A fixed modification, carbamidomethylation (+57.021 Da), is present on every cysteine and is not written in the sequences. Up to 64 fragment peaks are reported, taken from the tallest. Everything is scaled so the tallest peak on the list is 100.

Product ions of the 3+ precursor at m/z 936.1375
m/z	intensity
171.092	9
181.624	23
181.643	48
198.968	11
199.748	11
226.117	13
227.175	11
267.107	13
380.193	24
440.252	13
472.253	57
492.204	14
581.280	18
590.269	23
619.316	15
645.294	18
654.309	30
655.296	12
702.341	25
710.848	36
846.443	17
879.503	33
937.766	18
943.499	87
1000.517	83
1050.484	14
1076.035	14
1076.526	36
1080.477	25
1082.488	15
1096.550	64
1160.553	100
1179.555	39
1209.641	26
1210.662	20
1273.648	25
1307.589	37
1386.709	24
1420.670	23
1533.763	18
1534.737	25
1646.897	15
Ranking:
#1 EHLPAATMDNVQILICGPPAM[Oxidation]VASVR (90%)
Modified residues: oxidation on M21
Chemical formula: C120H200N34O37S3
Monoisotopic mass: 2805.3976 Da
Precursor error: -2.5 ppm
Matched intensity: 75%
Backbone bonds with an ion: 12 of 25
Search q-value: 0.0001
From protein: NADH-cytochrome b5 reductase 1 (CBR1, P38626)
Residues: 235-260
Taxon: Saccharomyces cerevisiae
Neutral mass: 2805.391 Da
Residues the ladder does not order: E1-H2, P4-A6, T7-N10, P19-R26
Matched peaks: 846.443 -> y8, 943.499 -> y9, 472.253 -> y9²⁺, 1000.517 -> y10, 1160.553 -> y11, 1273.648 -> y12, 1386.709 -> y13, 267.107 -> b2, 380.193 -> b3, 619.316 -> b6, 1080.477 -> b10, 1179.555 -> b11, 590.269 -> b11²⁺, 1307.589 -> b12, 654.309 -> b12²⁺, 1420.670 -> b13, 710.848 -> b13²⁺, 1533.763 -> b14, 879.503 -> y9-CH4SO, 440.252 -> y9-CH4SO²⁺, 1096.550 -> y11-CH4SO, 1209.641 -> y12-CH4SO, 581.280 -> b11-H2O²⁺, 645.294 -> b12-H2O²⁺, 702.341 -> b13-NH3²⁺, 227.175 -> IL internal

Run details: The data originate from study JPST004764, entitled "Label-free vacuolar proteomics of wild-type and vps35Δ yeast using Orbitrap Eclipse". Source species: Saccharomyces cerevisiae. The study asks which proteins, especially retromer cargoes, accumulate in the vacuole when the retromer subunit Vps35 is missing. Vacuoles were isolated from wild-type and vps35 deletion budding yeast grown to stationary phase and compared by label-free proteomics. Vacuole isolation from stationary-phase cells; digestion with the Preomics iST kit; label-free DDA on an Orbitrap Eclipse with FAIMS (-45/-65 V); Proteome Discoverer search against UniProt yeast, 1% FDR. Sample details: strain: BY4741; material: isolated vacuoles; genotype: vps35 deletion; time: stationary phase. The digestion used trypsin. The mass spectrometer used was Orbitrap Eclipse, with HCD as the fragmentation method.